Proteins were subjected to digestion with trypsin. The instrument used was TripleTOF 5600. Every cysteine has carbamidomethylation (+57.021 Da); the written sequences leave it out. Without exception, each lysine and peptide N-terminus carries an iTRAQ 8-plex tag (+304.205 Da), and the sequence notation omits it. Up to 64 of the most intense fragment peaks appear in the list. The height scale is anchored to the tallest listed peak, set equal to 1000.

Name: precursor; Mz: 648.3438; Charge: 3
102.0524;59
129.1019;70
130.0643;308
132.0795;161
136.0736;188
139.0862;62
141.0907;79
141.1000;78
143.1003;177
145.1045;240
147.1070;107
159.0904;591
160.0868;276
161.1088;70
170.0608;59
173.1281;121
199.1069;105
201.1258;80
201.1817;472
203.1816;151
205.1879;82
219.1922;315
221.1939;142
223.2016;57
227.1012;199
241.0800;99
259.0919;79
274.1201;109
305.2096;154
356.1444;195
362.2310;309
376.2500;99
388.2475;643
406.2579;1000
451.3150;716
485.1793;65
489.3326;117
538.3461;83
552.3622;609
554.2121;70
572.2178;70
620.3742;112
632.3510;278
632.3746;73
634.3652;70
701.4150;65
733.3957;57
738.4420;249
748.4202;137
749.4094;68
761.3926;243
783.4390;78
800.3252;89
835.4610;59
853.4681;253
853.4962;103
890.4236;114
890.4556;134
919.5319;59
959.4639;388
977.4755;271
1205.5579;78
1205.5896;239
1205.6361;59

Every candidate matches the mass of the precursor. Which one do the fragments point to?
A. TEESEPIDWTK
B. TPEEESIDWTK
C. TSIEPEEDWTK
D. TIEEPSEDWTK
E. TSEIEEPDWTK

Which one? B, TPEEESIDWTK. A count of matched b and y ions gives 7 for A, 9 for B, 6 for C, 6 for D and 6 for E.

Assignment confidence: very high, 99%
Assigned peaks:
immonium W	159.09
PE-CO internal	199.11
PE internal	227.10
EE-H2O internal	241.08
EE internal	259.09
intact tag	305.21
PEE internal	356.14
b_1	406.26
y_1	451.32
y_2	552.36
PEEES internal	572.22
b_3	632.35
a_4	733.40
y_3	738.44
b_4	761.39
y_4-H2O	835.46
y_4	853.47
b_6-H2O	959.46
b_6	977.48
b_8	1205.59